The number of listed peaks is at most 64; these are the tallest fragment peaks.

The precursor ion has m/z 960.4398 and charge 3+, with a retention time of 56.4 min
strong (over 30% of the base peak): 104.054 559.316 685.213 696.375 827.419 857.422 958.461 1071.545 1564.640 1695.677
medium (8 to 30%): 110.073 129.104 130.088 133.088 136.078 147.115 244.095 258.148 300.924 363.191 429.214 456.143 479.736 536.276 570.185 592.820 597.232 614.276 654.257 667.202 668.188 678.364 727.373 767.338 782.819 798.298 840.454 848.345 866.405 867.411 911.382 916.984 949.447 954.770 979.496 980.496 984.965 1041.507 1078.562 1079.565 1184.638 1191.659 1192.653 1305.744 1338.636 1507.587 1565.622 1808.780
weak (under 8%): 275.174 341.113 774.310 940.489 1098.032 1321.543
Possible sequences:
- (pyro)-QNDDNDLIAHSDADGMILMMHPVSEK - 99%
Modifications: cyclisation to pyroglutamate on the N-terminus; Chemical formula: C119H187N33O44S3; Monoisotopic mass: 2878.2572 Da; Mass error: +14.0 ppm; Backbone bonds with an ion: 17 of 25; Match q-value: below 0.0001; Order not shown by the fragments: Q1-D3, H10-D12, A13-G15, P22-V23, S24-E25
Interpreted peaks: imm M = 104.054, imm H = 110.073, y1-H2O = 129.104, y1-NH3 = 130.088, y1 = 147.115, int(ADG) = 244.095, y2-H2O = 258.148, b3 = 341.113, y3 = 363.191, b4 = 456.143, y8^2+ = 479.736, y9^2+ = 536.276, y5 = 559.316, b5 = 570.185, y10^2+ = 592.820, b6-H2O = 667.202, b6-NH3 = 668.188, y6-H2O = 678.364, b6 = 685.213, y6 = 696.375, b15-NH3^2+ = 774.310, b15^2+ = 782.819, b7 = 798.298, y7 = 827.419, b16^2+ = 848.345, b8 = 911.382, y17^2+ = 949.447, prec-NH3^3+ = 954.770, y8 = 958.461, y18^2+ = 984.965, y19^2+ = 1041.507, y9 = 1071.545, y10 = 1184.638, b12 = 1321.543, b15 = 1564.640, b16 = 1695.677, b17 = 1808.780
Likely co-fragmented peptide: LGEGEQLLVINNFTDQK, charge 2, m/z 959.51; its peaks: y2 = 275.174, b7 = 727.373, b8 = 840.454, y7 = 866.405, y8 = 979.496, y9 = 1078.562, y10 = 1191.659

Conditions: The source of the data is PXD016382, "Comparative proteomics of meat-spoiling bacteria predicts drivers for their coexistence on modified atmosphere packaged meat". Experimental condition: material: bacterial cells; medium: meat simulation medium; time: exponential growth phase. Digestion was done with trypsin. The fragmentation method was HCD, and the measurements were made on Q Exactive HF-X.